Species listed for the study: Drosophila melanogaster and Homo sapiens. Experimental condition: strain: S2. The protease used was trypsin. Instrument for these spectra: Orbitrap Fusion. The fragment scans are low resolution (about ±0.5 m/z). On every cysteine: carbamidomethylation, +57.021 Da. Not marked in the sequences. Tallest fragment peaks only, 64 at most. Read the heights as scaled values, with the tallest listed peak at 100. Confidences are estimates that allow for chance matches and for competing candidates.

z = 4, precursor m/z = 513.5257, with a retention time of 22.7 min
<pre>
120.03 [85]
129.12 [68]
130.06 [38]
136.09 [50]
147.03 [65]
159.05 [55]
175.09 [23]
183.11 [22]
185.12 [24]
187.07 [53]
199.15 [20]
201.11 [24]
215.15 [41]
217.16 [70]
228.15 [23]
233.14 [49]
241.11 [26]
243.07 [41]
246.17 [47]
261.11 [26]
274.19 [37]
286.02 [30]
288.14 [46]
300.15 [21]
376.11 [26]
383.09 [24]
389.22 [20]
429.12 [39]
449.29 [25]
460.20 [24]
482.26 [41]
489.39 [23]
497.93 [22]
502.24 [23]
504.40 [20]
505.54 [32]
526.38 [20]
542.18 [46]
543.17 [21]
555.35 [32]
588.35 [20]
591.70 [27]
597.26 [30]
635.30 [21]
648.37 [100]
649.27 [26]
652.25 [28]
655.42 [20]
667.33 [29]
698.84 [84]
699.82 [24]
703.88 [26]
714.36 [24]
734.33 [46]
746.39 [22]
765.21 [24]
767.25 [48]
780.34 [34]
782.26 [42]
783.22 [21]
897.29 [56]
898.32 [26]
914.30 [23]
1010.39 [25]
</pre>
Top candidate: IEEGLLTGEVLYHDHVVK (0.99)
Mods: none
Calculated monoisotopic mass: 2050.0735 Da
Matched intensity: 40%
Protein: Protein Peter pan (ppan, Q9VDE5)
Protein positions: 284-301
Annotated peaks: 129.12 [y1-H2O], 136.09 [immonium Y], 147.03 [y1], 228.15 [y2-H2O], 243.07 [b2], 246.17 [y2], 429.12 [b4], 449.29 [y7++], 482.26 [y4], 542.18 [b5], 543.17 [b5 13C], 555.35 [y9++], 597.26 [y5], 648.37 [y11++], 655.42 [b6], 698.84 [y12++], 734.33 [y6], 746.39 [y13-H2O++], 897.29 [y7], 898.32 [y7 13C], 1010.39 [y8]